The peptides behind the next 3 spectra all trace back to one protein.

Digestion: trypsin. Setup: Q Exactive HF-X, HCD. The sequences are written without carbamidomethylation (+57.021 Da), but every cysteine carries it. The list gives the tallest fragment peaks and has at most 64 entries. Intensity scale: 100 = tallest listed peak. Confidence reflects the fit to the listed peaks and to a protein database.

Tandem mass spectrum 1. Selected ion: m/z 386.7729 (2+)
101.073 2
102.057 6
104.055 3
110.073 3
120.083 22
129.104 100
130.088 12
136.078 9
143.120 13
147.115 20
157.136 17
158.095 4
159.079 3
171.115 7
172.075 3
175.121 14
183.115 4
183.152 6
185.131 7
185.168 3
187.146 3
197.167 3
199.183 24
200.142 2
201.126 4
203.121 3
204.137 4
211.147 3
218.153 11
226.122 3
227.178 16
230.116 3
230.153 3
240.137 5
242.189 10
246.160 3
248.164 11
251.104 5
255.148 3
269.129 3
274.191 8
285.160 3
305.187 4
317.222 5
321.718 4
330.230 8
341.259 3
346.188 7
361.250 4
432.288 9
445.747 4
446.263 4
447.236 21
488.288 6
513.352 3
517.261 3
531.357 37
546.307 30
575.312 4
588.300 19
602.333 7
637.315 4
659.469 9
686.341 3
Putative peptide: LKVALTK (confidence 99%)
Assigned peaks: 129.104 (y1-H2O); 130.088 (y1-NH3); 147.115 (y1); 230.153 (y2-H2O); 242.189 (b2); 248.164 (y2); 321.718 (y6-NH3²⁺); 330.230 (y6²⁺); 341.259 (b3); 361.250 (y3); 432.288 (y4); 531.357 (y5)

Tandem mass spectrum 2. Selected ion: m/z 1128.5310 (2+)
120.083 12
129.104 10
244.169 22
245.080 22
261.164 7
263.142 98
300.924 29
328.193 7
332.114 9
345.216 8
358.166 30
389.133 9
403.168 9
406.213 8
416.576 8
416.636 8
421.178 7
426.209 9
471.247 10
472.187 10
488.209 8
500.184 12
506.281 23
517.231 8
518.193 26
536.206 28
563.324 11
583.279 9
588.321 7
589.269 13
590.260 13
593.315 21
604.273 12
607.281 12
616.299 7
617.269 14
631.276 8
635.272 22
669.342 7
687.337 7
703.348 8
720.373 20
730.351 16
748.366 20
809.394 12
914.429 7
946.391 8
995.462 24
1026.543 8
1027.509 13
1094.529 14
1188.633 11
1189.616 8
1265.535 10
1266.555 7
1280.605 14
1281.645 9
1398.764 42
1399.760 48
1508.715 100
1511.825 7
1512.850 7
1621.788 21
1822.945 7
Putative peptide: FGSEDVLPMWVADMDFATPK (confidence 90%)
Assigned peaks: 120.083 (F immonium); 129.104 (y1-H2O); 244.169 (y2); 328.193 (y3-NH3); 332.114 (int SED); 345.216 (y3); 389.133 (int GSED); 403.168 (b4-H2O); 421.178 (b4); 518.193 (b5-H2O); 536.206 (b5); 563.324 (y5); 607.281 (a6); 617.269 (b6-H2O); 635.272 (b6); 730.351 (b7-H2O); 748.366 (b7); 809.394 (y7); 995.462 (y9); 1094.529 (y10); 1280.605 (y11); 1508.715 (y13); 1621.788 (y14)

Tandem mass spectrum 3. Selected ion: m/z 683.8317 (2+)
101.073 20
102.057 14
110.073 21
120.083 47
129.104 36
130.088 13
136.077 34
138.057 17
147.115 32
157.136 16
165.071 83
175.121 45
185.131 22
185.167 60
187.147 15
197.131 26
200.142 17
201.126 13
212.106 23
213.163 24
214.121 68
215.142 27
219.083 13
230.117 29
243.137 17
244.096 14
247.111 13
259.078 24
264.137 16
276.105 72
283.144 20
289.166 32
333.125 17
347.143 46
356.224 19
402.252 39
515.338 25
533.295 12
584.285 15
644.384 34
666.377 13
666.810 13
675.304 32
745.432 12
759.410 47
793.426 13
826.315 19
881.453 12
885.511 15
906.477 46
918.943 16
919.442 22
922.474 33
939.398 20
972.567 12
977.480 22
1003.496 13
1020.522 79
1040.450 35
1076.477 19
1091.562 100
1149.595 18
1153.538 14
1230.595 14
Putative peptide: M(+15.99)QANFDEIINR (confidence 99%)
Assigned peaks: 101.073 (Q immonium); 102.057 (E immonium); 120.083 (F immonium); 175.121 (y1); 212.106 (b2-CH4SO); 259.078 (b2-NH3); 276.105 (b2); 283.144 (b3-CH4SO); 289.166 (y2); 347.143 (b3); 356.224 (int EII); 402.252 (y3); 515.338 (y4); 644.384 (y5); 759.410 (y6); 906.477 (y7); 1003.496 (y8-NH3); 1020.522 (y8); 1091.562 (y9)

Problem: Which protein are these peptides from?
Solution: cysteine-S-conjugate beta-lyase (RAK27_00025, A0AAW9JKG3, Carnobacterium maltaromaticum).

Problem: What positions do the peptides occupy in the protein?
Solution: MQANFDEIINR (1-11), FGSEDVLPMWVADMDFATPK (26-45), LKVALTK (384-390).

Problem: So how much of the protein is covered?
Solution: 38 of 390 amino acid residues (10%).